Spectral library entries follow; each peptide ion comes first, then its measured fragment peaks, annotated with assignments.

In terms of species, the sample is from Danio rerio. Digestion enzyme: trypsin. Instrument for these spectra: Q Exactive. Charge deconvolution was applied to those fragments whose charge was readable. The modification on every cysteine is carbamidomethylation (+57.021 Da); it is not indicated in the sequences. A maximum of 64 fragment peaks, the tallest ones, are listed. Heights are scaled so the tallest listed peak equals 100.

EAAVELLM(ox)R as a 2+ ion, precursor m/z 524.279
101.0714,13.95
102.0554,18.13 "a(1)"
110.0715,30.64
112.0874,6.85 "immonium R-NH3"
120.0808,67.48
128.1068,7.94
129.0659,19.78
129.1023,25.49
130.0864,9.90
136.0758,77.15
143.0814,8.26
143.1179,44.34
147.1128,19.26
155.0813,21.17
158.0919,13.01 "y(1)-NH3"
159.0770,12.21
159.0917,21.80
171.1126,18.53
173.0919,47.14 "a(2)"
173.1287,30.22
175.1187,71.09 "y(1)"
183.0758,18.09 "b(2)-H2O"
183.1127,14.50
185.0549,11.95
185.0911,6.34
185.1644,19.56
193.0959,9.87
197.1279,8.94
201.0865,36.08 "b(2)"
201.1220,34.79
202.0811,37.06
213.1594,8.76
226.1183,21.22
229.1185,19.59
249.1607,10.52
254.1134,27.61 "b(3)-H2O"
255.1442,12.03
258.1557,7.16 "y(2)-CH4SO"
272.0704,10.87
272.1230,33.25 "b(3)"
272.1715,24.88
284.0558,20.70
322.1531,8.08 "y(2)"
325.1861,32.08
353.1806,11.21 "b(4)-H2O"
365.1444,11.64
371.2398,11.35 "y(3)-CH4SO"
435.2372,21.96 "y(3)"
458.1321,9.01
472.2871,7.97
484.3225,40.50 "y(4)-CH4SO"
548.3222,55.27 "y(4)"
571.3553,48.63
613.3656,88.92 "y(5)-CH4SO"
659.3538,10.02 "y(5)-H2O"
677.3618,100.00 "y(5)"
684.4404,27.91
686.3557,9.44
712.4310,30.40 "y(6)-CH4SO"
757.3931,10.06
776.4279,27.42 "y(6)"
783.4760,35.64
847.4861,36.33
848.4759,10.23
Estimated probability: 99%

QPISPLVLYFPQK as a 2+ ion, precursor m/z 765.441
101.0714,10.19 "a(1)"
102.0553,6.30
110.0716,8.31
115.0869,8.58
120.0808,37.74 "immonium F"
129.1024,21.59 "y(1)-H2O"
130.0864,13.11 "y(1)-NH3"
133.0607,11.30
136.0756,51.95 "immonium Y"
143.1180,7.52
147.1127,31.13 "y(1)"
159.0916,6.11
171.1129,7.56
173.1278,14.75 "internal-IS-CO"
175.1189,15.06
181.0961,12.94
183.1492,18.60 "internal-PI-CO"
201.1233,19.69 "internal-IS"
208.1077,26.29 "b(2)-H2O"
209.0920,16.09 "b(2)-NH3"
211.1440,16.49 "internal-PI"
226.1186,32.81 "b(2)"
229.1185,8.83
244.0925,6.13
244.1289,6.48
258.1424,6.56 "y(2)-NH3"
260.1964,6.95
275.1719,6.50 "y(2)"
286.1402,11.87
294.1809,7.58
298.1756,8.22 "internal-PIS"
310.2125,13.34 "internal-PLV"
322.1838,6.92
334.1754,19.84
337.1863,9.91
339.2021,6.30 "b(3)"
372.2237,100.00 "y(3)"
391.1968,11.80
408.2238,8.59 "b(4)-H2O"
409.2087,18.02 "b(4)-NH3"
519.2914,31.67 "y(4)"
584.3183,9.24
619.3443,14.26 "b(6)-NH3"
682.3530,8.52 "y(5)"
683.3734,11.91
717.4279,6.50 "b(7)-H2O"
733.4180,6.03
795.4414,33.42 "y(6)"
830.5067,11.16 "b(8)-H2O"
837.4326,9.60
853.4905,16.10
894.5098,25.07 "y(7)"
970.4572,10.55
982.5184,19.54
993.5612,22.31 "b(9)-H2O"
1065.5667,6.21
1083.5304,7.32
1104.6357,38.28 "y(9)"
1139.5702,15.28
1140.6327,31.20 "b(10)-H2O"
1191.6631,10.44 "y(10)"
1304.7423,11.94 "y(11)"
1511.8633,72.17
1529.7991,62.11
Estimated probability: 99%

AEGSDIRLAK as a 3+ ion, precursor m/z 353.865
102.0553,55.86 "immonium E"
110.0716,7.03
117.0660,12.13 "internal-GS-CO"
120.0810,25.32
127.0500,4.29 "internal-GS-H2O"
128.0704,4.82
129.1023,50.73 "y(1)-H2O"
130.0863,40.14 "y(1)-NH3"
138.0553,5.16
145.0608,12.56 "internal-GS"
147.1127,52.25 "y(1)"
155.0813,36.04
159.0916,3.46
169.0605,7.19 "internal-EG-H2O"
173.0920,95.41 "a(2)"
175.1193,3.72
183.1130,3.37
187.0711,3.16 "internal-EG"
187.1439,4.30
201.0869,28.71 "b(2)"
201.1229,7.69 "y(2)-NH3"
218.1499,11.38 "y(2)"
242.0765,7.49 "internal-GSD-H2O"
249.1232,3.04
253.1659,6.67
260.0878,4.32 "internal-GSD"
260.1964,7.13
270.1916,5.15 "internal-IR"
320.6563,3.16
331.2335,3.54 "y(3)"
359.2376,3.10
371.1200,3.13
383.2768,3.00 "internal-IRL"
426.3174,6.65
454.3129,16.82 "internal-IRLA"
470.3106,4.71 "y(4)-NH3"
472.3240,9.95
487.3339,15.56 "y(4)"
529.2708,12.71
589.3040,9.90
592.3035,4.18
600.4188,100.00 "y(5)"
614.3593,3.66
640.3025,9.17
642.3581,6.65
685.3968,12.15
698.4195,3.54 "y(6)-NH3"
702.3882,20.07
713.3947,20.14
715.4443,36.47 "y(6)"
725.3890,3.48
731.3994,5.41
753.3898,3.39
796.4221,4.21
802.4768,32.84 "y(7)"
815.4717,8.94
824.4316,8.08 "b(8)-H2O"
841.4889,10.71 "y(8)-H2O"
842.4335,4.93 "b(8)"
859.4929,2.98
859.4990,85.79 "y(8)"
930.5029,3.52
970.5307,34.11 "y(9)-H2O"
988.5397,9.63 "y(9)"
Estimated probability: 99%

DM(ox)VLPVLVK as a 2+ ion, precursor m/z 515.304
101.0239,2.81
110.0714,4.15
120.0808,16.15
127.0862,2.74
129.1021,25.73 "y(1)-H2O"
130.0863,23.18 "y(1)-NH3"
136.0758,10.42
141.1026,4.17
147.1128,44.75 "y(1)"
154.0500,4.42
155.5862,2.75
157.1335,49.27
157.4547,2.57
169.1336,13.09
171.0763,30.05
173.1285,2.77
181.0607,6.02
182.0447,100.00
185.1288,21.90
185.1646,3.03
197.1286,21.14
199.0707,15.42 "b(2)-CH4SO"
200.1389,3.08
201.1235,18.19
204.1337,7.80
221.0590,6.11
229.1182,4.94
242.1485,2.78
246.0439,20.01
246.1814,15.73 "y(2)"
252.1346,5.49
263.0693,95.26 "b(2)"
270.1447,2.85
281.0923,2.64
298.1392,5.89 "b(3)-CH4SO"
310.1422,2.89
310.2124,57.32 "internal-VLP"
317.2165,7.46
359.2660,16.92 "y(3)"
362.1371,33.94 "b(3)"
365.2162,4.88
381.2854,10.20
409.2818,28.17 "internal-VLPV"
411.2281,3.08
416.2849,5.51
457.0602,2.96
474.2996,4.83
483.3022,10.22 "prec-CH4SO²⁺"
522.3663,11.07
555.3860,82.23 "y(5)"
586.2902,3.54
602.3493,11.68
607.3433,3.99 "b(6)-CH4SO"
639.1342,3.25
668.4678,43.31 "y(6)"
701.3044,3.03
728.4051,9.36
767.5371,53.86 "y(7)"
772.4554,7.98
773.4698,3.02
843.4952,3.35
844.4827,15.41
889.8587,3.26
Estimated probability: 99%

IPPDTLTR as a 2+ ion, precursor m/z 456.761
100.0760,2.64
101.0714,4.85
102.0555,7.54
110.0715,9.91
115.0868,2.64
120.0810,13.22
126.0552,5.42
127.0863,2.60
128.0815,2.54
129.0656,3.40
129.1023,18.96
130.0862,8.77
136.0757,12.20
141.1022,1.98
143.0811,2.17
143.1179,3.05
147.0765,1.42
147.1129,14.16
155.0809,3.59
158.0917,2.44 "y(1)-NH3"
159.0760,2.58
159.0905,1.94
159.1127,2.50
169.0969,2.61
169.1337,2.67
171.0766,1.82
171.1129,2.54
173.1278,1.61
175.0870,1.72
175.1188,7.83 "y(1)"
179.0634,4.22
180.0633,2.24
183.1132,2.33
183.1491,19.93 "a(2)"
186.1234,8.92
187.0708,2.58
187.1078,3.41
187.1442,6.95 "internal-TL-CO"
197.1293,5.27 "internal-TL-H2O"
199.1804,4.71
201.1227,8.91
207.1121,2.83
211.1441,9.55 "b(2)"
213.0322,5.58
213.0871,2.28 "internal-PD"
215.1389,3.21 "internal-TL"
234.1449,2.63
242.2115,8.28
244.1645,5.82
253.0926,2.48
276.1681,1.94 "y(2)"
280.1304,1.53
343.1857,5.69
351.2132,4.15
409.2910,2.15
490.2985,12.52 "y(4)"
505.2320,1.68
588.3066,4.75
605.3237,6.56 "y(5)"
685.3557,9.56 "y(6)-NH3"
701.4149,3.11
702.3771,97.36 "y(6)"
799.4223,3.41
799.4302,100.00 "y(7)"
Estimated probability: 99%